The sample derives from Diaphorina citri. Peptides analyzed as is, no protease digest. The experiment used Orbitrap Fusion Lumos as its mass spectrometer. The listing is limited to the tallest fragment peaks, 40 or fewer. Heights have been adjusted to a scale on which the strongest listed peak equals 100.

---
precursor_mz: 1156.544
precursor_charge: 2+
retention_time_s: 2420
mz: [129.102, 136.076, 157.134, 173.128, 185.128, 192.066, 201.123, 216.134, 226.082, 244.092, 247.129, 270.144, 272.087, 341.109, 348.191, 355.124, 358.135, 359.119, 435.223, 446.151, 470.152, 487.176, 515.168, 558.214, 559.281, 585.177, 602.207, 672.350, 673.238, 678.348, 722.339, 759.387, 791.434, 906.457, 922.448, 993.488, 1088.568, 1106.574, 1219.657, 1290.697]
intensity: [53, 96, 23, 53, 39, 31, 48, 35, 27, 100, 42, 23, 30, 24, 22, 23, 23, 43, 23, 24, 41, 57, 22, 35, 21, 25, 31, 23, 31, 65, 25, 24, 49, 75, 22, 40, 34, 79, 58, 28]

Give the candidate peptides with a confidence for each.
  LAYSKDLDSLLADQNEDSSID | 0.99

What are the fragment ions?
136.076 imm(Y), 157.134 a2, 173.128 int SL-CO, 185.128 b2, 201.123 int SL, 216.134 int SK, 244.092 int DQ, 247.129 y2, 341.109 int NED-H2O, 348.191 b3, 358.135 int DQN, 359.119 int NED, 435.223 b4, 446.151 int NEDS, 487.176 int DQNE, 678.348 b6, 791.434 b7, 906.457 b8, 993.488 b9, 1088.568 b10-H2O, 1106.574 b10, 1219.657 b11, 1290.697 b12

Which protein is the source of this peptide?
Allatostatins (LOC103513243, A0A2U9PG55), residues 78 to 98.

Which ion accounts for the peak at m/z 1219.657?
m/z: 1219.657 | Ion: b11 | Description: the first 11 residues (LAYSKDLDSLL), charge 1+

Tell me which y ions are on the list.
y2.

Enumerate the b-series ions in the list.
b2, b3, b4, b6, b7, b8, b9, b10, b11 and b12.